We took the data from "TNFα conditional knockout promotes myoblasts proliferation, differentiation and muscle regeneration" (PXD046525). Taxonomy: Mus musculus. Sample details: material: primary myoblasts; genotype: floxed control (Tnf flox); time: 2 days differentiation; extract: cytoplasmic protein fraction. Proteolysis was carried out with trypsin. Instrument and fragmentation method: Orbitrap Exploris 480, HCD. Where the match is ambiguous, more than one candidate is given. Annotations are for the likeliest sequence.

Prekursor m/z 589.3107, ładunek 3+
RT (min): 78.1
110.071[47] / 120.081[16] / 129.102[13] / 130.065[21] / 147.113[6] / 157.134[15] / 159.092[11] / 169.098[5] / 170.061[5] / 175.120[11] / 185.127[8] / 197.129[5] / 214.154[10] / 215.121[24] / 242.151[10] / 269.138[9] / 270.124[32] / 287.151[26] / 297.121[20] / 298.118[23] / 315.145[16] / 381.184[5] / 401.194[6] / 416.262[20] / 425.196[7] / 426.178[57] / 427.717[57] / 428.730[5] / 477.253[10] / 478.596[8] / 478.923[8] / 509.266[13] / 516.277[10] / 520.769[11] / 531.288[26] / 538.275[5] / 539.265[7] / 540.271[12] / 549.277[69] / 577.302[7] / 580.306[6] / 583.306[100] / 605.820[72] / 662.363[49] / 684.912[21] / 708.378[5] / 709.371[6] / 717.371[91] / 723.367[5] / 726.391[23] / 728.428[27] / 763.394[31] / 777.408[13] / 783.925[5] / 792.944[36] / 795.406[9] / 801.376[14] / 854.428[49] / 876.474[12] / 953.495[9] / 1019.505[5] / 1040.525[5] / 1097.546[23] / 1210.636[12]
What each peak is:
110.071 imm. H
159.092 imm. W
175.120 y1
214.154 internal QL-CO
242.151 internal QL
287.151 a2
298.118 b2-NH3
315.145 b2
416.262 y3
425.196 b3-H2O
426.178 b3-NH3
427.717 y6^2
477.253 y7^2
516.277 b9-H2O^2
520.769 y8^2
531.288 y4
538.275 b4-H2O
539.265 b4-NH3
540.271 y9-H2O^2
549.277 y9^2
583.306 p-H2O^3
605.820 y10^2
662.363 y11^2
708.378 b6-H2O
709.371 b6-NH3
717.371 y5
723.367 b12-H2O^2
726.391 b6
795.406 b7-H2O
854.428 y6
953.495 y7
1040.525 y8
1097.546 y9
1210.636 y10
ID: QWQLLGSVHWDLQR (99%)
Mods: none; Theoretical neutral mass: 1764.9060 Da; Bond coverage: 11 of 13; Source protein: Pre-B-cell leukemia transcription factor-interacting protein 1 (Pbxip1, Q3TVI8); Position in protein: 401-414; Species: Mus musculus; Neutral mass: 1764.910 Da; Order not shown by the fragments: Q1-W2, L12-Q13